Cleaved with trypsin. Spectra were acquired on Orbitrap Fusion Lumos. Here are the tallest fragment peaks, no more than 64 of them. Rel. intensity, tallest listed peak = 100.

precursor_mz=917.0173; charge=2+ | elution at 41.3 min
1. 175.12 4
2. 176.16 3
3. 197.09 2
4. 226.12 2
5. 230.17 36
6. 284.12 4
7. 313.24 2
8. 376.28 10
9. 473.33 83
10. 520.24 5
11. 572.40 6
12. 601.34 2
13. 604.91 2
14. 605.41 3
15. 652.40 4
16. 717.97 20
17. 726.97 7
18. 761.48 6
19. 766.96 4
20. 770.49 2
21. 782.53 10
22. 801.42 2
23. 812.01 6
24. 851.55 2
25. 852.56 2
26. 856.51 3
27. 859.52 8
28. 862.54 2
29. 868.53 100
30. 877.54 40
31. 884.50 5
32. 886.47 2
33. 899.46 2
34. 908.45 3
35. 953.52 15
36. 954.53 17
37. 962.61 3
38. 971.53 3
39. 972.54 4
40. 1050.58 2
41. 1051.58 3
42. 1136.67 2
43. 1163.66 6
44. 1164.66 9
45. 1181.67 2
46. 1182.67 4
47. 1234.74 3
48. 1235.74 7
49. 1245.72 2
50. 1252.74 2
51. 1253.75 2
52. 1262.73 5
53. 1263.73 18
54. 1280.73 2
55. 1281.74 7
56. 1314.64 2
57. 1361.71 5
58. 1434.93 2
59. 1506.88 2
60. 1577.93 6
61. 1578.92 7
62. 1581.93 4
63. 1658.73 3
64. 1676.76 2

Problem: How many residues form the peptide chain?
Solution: 12 residues.

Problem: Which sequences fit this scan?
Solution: (ac)-ATSPQK(tmt)S(ph)PLVPK(tmt) (confidence 99%)

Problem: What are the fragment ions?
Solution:
376.28 → y1+
473.33 → y2+
572.40 → y3+
782.53 → y5+
884.50 → b6+
851.55 → y6-H3PO4+
604.91 → y7-H3PO4++
197.09 → b2-H2O+
284.12 → b3-H2O+
953.52 → b7-H3PO4+
1050.58 → b8-H3PO4+
1163.66 → b9-H3PO4+
1262.73 → b10-H3PO4+
856.51 → a6+
230.17 → cleaved tag
852.56 → y6-H3PO4+ isotope
954.53 → b7-H3PO4+ isotope

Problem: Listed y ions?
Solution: y1, y2, y3 and y5.

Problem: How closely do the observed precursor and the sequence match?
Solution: m/z (calc) = 917.0180; error = -0.8 ppm.